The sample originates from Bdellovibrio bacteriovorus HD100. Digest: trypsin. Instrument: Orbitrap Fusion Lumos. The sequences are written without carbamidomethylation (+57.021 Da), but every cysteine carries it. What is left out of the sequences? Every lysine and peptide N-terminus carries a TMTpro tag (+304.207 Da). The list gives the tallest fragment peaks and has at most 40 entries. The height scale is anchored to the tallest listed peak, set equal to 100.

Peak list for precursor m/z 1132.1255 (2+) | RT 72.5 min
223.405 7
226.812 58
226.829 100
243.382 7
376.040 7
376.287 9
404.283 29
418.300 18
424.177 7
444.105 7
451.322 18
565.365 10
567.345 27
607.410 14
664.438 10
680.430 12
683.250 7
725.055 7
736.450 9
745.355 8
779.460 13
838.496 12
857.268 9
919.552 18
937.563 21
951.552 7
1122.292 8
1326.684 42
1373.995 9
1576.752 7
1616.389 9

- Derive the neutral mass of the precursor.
  2262.236 Da, from (m/z − 1.00728) × 2.

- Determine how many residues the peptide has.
  The peptide has 15 residues.

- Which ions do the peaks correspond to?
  {"451.322": "y1+ +K", "607.410": "y3+ +GV", "736.450": "y4+ +E", "951.552": "y6+ +SQ", "1326.684": "y9+ +PDY", "404.283": "b1+ +V", "567.345": "b2+ +Y", "680.430": "b3+ +L", "838.496": "b5+ +GT", "937.563": "b6+ +V", "919.552": "b6-H2O+", "376.287": "a1+"}

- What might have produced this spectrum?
  * VYLGTVPDYSQEGVK - 0.99